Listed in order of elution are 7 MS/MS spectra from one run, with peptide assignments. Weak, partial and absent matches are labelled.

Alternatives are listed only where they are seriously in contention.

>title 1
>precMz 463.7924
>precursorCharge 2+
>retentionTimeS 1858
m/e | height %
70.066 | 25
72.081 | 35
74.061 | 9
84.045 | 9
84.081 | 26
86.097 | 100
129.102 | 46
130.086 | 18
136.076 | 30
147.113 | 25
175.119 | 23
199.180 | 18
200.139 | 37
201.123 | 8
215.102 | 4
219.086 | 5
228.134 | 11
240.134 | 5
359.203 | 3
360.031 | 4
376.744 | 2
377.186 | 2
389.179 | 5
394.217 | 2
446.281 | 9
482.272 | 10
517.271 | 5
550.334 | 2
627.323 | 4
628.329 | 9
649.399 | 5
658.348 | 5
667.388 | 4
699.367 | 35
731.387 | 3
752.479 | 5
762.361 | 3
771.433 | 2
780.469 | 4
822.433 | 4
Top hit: no peptide assigned

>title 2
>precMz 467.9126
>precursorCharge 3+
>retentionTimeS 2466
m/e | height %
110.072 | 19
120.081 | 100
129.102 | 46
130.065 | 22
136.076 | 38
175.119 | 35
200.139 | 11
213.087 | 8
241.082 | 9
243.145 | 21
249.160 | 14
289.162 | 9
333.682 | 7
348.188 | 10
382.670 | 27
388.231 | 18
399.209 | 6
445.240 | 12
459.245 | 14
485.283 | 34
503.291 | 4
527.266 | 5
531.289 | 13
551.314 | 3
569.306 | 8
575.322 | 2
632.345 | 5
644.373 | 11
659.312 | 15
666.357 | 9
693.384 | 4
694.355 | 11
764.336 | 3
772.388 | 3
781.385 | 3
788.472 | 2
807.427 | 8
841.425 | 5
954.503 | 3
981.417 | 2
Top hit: no peptide assigned

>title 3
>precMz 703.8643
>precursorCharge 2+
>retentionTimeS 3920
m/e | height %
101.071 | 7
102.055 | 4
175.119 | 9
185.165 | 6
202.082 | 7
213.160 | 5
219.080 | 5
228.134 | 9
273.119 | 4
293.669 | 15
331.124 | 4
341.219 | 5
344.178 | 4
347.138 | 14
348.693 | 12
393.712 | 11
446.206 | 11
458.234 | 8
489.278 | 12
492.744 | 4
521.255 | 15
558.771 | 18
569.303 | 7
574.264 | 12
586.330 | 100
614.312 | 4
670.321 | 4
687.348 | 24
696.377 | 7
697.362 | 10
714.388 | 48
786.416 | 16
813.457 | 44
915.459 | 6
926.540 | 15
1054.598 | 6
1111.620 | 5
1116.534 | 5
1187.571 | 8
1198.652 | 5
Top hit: ISEASSIEAAMGIK [low]; or RNTDSRLGETTR at M+1 [very low]
Assignments for the first candidate: 102.055 (immonium E)

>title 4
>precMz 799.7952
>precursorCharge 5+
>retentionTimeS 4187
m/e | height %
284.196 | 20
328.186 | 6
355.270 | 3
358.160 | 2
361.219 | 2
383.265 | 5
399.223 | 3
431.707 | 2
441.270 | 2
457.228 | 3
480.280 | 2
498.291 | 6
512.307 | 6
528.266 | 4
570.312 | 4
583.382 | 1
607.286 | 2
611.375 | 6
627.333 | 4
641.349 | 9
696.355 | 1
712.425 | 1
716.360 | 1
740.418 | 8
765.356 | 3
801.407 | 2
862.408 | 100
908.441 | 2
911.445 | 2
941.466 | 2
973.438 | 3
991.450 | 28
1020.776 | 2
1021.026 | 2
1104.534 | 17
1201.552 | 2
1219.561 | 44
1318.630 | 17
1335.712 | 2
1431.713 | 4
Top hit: AYLEAHETFNEWFKHMNSAPQKPTLLSQATFTEK [low]
Assignments: 696.355 (y_6) | 911.445 (y_8) | 1335.712 (y_12)

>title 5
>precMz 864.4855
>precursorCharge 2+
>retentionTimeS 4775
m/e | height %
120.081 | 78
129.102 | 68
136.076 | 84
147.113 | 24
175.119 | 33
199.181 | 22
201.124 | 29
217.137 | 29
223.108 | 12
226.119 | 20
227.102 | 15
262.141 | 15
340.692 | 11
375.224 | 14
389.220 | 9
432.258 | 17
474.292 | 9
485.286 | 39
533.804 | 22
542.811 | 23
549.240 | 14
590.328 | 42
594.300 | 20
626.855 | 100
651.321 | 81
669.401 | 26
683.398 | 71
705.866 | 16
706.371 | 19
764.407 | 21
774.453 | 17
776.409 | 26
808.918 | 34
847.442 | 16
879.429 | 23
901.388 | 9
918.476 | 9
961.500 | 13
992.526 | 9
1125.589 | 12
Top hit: no confident match

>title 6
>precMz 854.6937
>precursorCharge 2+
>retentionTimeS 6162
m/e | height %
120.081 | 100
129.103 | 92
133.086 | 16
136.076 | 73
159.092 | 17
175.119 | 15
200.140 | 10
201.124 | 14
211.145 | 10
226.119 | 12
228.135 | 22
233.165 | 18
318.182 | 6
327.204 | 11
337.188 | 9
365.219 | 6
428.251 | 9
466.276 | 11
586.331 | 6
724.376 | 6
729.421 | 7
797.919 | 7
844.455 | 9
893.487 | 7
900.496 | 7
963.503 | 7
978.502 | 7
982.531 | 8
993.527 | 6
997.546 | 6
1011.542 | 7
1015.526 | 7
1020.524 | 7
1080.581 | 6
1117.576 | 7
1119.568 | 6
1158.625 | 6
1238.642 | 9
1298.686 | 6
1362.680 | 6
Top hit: no confident match

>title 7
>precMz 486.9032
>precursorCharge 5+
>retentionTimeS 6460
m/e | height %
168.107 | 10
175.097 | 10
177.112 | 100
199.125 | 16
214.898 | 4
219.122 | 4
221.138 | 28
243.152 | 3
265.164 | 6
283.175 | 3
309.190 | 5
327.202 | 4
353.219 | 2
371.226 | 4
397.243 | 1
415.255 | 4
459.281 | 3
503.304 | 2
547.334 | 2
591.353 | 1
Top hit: unidentified

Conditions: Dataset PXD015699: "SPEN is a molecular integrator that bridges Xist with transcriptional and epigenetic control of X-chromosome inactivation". Organism(s): Mus musculus. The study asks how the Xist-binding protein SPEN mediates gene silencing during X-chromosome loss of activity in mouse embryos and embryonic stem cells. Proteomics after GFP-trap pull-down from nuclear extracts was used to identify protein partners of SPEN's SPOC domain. Conditions of this sample: material: nuclear extract; extract: GFP-trap immunoprecipitate. Digestion was done with trypsin. Instrument: Q Exactive HF-X, HCD.